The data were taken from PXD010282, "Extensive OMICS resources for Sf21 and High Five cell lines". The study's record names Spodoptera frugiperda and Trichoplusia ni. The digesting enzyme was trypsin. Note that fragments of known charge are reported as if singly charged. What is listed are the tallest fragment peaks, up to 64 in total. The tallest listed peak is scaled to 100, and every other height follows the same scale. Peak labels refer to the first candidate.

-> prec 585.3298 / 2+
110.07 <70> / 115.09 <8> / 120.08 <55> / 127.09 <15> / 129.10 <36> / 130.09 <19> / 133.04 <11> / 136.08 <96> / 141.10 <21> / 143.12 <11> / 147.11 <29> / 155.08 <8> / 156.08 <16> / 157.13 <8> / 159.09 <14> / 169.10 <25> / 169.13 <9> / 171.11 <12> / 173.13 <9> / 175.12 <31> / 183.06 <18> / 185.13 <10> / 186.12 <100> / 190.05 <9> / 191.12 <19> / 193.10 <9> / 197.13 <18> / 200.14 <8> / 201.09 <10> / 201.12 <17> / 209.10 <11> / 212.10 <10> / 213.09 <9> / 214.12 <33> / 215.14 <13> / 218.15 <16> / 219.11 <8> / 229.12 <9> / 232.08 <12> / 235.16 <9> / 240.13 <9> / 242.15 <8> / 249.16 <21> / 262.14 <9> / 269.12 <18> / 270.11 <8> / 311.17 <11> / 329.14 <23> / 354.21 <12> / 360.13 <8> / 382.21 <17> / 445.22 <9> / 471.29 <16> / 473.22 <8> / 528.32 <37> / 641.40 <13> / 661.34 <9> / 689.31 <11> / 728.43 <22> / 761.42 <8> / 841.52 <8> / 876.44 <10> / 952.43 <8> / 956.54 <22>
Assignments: y1-H2O (129.10), y1-NH3 (130.09), y1 (147.11), a2 (186.12), b2 (214.12), int(GPN) (269.12), b3 (329.14), int(IGPN) (382.21), y4 (471.29), y5 (528.32), y6 (641.40), y7 (728.43), y8 (841.52), y9 (956.54)
Proposed peptide: NVDLSIGPNIK, firm
Modifications: none
Calculated monoisotopic mass: 1168.6452 Da
Mass error: -0.1 ppm
Explained intensity: 33%
Backbone bonds with an ion: 7 of 10
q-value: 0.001
Neutral mass: 1168.645 Da
Order not fixed by the main ion series: N1-V2, P8-I10